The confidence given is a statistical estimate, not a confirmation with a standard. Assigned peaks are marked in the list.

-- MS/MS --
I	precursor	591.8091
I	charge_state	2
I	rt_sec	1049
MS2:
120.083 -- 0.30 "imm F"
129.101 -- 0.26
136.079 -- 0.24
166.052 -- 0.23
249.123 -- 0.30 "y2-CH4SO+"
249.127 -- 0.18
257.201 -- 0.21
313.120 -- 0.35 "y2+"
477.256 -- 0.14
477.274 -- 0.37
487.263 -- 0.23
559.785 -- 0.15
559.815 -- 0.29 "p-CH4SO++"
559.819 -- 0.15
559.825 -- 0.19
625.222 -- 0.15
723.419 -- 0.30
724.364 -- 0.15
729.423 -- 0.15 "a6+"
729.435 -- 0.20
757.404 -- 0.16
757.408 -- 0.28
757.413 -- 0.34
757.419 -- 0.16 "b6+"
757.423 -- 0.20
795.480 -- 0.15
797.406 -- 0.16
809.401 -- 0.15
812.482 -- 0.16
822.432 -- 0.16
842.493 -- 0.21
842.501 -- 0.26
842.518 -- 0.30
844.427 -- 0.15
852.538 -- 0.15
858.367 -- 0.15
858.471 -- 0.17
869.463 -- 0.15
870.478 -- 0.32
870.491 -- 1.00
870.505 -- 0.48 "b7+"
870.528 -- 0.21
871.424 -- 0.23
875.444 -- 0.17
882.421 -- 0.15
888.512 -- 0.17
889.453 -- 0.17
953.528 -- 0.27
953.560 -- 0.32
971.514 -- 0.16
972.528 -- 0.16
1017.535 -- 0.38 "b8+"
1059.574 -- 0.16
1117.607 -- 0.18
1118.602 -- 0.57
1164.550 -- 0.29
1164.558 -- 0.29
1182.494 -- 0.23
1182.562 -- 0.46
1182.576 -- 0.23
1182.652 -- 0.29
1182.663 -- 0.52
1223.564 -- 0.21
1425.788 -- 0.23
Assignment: REKLTELM(+15.99)F - probable
PTMs: oxidation on M8 | Calculated monoisotopic mass: 1181.6114 Da | Precursor mass error: -6.6 ppm | Backbone bonds with an ion: 3 of 8 | Measured neutral mass: 1181.604 Da | Stretches of unproven order: R1-E6

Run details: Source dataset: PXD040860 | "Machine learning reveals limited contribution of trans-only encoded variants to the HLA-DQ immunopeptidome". Source species: Homo sapiens. Experimental condition: run type: fraction series; strain: IHW09084; material: HLA-homozygous B lymphoblastoid cells; medium: RPMI with 15% fetal bovine serum and sodium pyruvate; extract: HLA-DQ-bound peptides (SPVL3 antibody affinity eluate); fraction: RP-HPLC fraction 23. No protease was added before measurement. The spectra were recorded on TripleTOF 5600.